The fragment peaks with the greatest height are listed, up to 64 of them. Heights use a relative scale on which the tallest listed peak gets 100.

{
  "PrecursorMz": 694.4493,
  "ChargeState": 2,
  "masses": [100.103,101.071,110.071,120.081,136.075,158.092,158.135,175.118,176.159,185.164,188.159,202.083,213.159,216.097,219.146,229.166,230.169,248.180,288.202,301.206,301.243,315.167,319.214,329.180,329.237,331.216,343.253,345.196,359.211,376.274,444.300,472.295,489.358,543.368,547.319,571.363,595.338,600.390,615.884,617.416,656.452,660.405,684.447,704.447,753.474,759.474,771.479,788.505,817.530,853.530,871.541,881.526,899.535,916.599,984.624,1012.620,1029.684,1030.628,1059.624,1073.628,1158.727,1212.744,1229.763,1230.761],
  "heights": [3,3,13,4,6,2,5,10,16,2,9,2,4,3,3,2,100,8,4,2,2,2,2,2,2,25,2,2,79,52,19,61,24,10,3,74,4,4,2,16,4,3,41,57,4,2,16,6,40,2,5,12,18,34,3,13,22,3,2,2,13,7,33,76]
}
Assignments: 376.274 = y1 +K(+229.16) | 489.358 = y2 +L | 617.416 = y3 +Q | 704.447 = y4 +S | 817.530 = y5 +I | 916.599 = y6 +V | 1029.684 = y7 +I | 359.211 = b1 +(+229.16)-E | 472.295 = b2 +I | 571.363 = b3 +V | 684.447 = b4 +I | 771.479 = b5 +S | 899.535 = b6 +Q | 1012.620 = b7 +L | 600.390 = y3-NH3 | 753.474 = b5-H2O | 881.526 = b6-H2O | 331.216 = a1 | 444.300 = a2 | 543.368 = a3 | 656.452 = a4 | 871.541 = a6 | 984.624 = a7 | 185.164 = int(IV-CO) | 213.159 = int(IV) | 216.097 = int(SQ) | 329.180 = int(ISQ) | 101.071 = immonium Q | 230.169 = tag ion
Sequence: (+229.16)-EIVISQLK(+229.16) - 0.99
Modifications: a TMT 6/10/11-plex tag on the N-terminus and a TMT 6/10/11-plex tag on K8 | Formula: C58[13C]8H116N12[15N]2O17 | Theoretical neutral mass: 1386.8852 Da | Source protein: Uncharacterized protein (NEMVEDRAFT_v1g246748, A7SQE6) | Taxon: Nematostella vectensis | Measured neutral mass: 1386.884 Da

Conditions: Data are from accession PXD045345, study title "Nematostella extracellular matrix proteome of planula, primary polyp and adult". The sample derives from Nematostella vectensis. Conditions of this sample: material: decellularized mesoglea (extracellular matrix). Digestion of the proteins employed trypsin. The data come from Q Exactive.